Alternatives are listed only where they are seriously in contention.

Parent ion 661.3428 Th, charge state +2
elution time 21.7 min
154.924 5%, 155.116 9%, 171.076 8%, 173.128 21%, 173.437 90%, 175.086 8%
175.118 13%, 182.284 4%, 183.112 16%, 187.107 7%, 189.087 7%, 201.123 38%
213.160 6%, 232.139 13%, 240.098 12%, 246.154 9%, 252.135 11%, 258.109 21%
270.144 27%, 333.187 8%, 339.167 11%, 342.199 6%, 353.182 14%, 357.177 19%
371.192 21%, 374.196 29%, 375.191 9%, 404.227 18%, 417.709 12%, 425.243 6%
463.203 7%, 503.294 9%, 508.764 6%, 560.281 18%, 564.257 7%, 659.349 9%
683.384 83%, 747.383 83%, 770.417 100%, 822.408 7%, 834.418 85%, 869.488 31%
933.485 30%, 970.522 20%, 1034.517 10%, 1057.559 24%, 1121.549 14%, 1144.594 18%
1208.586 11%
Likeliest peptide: ISSTVSPM(+15.99)VATGR
Chance of being right: 98%
Elemental formula: C54H96N16O20S | Calculated monoisotopic mass: 1320.6708 Da | Mass error: +0.2 ppm | Source protein: Iron-dependent hydrogenase (CD630_08940, Q18A86) | Residues whose order the peaks leave open: P7-M8
Assignments:
  171.076 int ST-H2O
  173.128 a2
  175.118 y1
  183.112 b2-H2O
  187.107 int VS
  189.087 int ST
  201.123 b2
  232.139 y2
  270.144 b3-H2O
  333.187 y3
  371.192 b4-H2O
  374.196 y7 2+
  404.227 y4
  417.709 y8 2+
  503.294 y5
  508.764 y10-H2O 2+
  683.384 y7-CH4SO
  747.383 y7
  770.417 y8-CH4SO
  834.418 y8
  869.488 y9-CH4SO
  933.485 y9
  1034.517 y10
  1057.559 y11-CH4SO
  1121.549 y11
  1144.594 y12-CH4SO
  1208.586 y12

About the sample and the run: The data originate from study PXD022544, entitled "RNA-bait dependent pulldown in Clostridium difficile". The sample was sourced from Clostridioides difficile 630. Conditions of this sample: strain: 630; material: cell lysate; extract: RNA-bait pull-down eluate (streptavidin beads). Digestion was done with trypsin. Mass spectrometer: Orbitrap Fusion. Fragmentation method: HCD.